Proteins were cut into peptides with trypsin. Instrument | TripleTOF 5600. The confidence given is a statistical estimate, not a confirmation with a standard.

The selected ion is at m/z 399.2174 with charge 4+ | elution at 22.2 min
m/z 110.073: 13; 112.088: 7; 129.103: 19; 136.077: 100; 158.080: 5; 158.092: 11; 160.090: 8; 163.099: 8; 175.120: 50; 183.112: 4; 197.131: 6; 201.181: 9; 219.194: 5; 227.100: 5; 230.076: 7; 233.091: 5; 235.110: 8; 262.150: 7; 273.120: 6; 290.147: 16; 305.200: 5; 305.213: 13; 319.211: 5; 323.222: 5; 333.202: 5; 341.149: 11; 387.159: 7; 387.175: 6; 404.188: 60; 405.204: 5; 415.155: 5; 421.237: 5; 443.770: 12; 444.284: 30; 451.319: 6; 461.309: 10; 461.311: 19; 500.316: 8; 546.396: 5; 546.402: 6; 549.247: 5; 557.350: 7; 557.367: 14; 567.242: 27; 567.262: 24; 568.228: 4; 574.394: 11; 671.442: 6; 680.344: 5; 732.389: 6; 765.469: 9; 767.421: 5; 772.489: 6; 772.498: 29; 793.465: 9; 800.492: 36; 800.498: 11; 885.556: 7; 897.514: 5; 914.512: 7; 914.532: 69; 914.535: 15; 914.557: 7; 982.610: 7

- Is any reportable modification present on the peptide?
  Yes, it is modified: an iTRAQ 8-plex tag on the N-terminus.

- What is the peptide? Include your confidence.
  [iTRAQ8plex]-RLPENLYNDR [99%]

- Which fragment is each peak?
  imm. R-NH3	112.088
imm. Y	136.077
y1-NH3	158.092
y1	175.120
internal PE	227.100
internal ND	230.076
y2-NH3	273.120
y2	290.147
intact tag	305.213
y3-NH3	387.159
y3	404.188
b1	461.311
a2	546.402
y4-H2O	549.247
b2-NH3	557.367
y4	567.262
b2	574.394
b3	671.442
y5	680.344
a4	772.498
b4	800.492
b5-NH3	897.514
b5	914.535

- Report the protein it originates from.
  Cytochrome b-c1 complex subunit 7 (UQCRB, A0ABI7YQP3), residues 50 to 59.

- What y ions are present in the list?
  y1, y2, y3, y4 and y5.

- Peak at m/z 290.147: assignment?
  It is y2 at m/z 290.147: the last 2 residues (DR), charge 1+.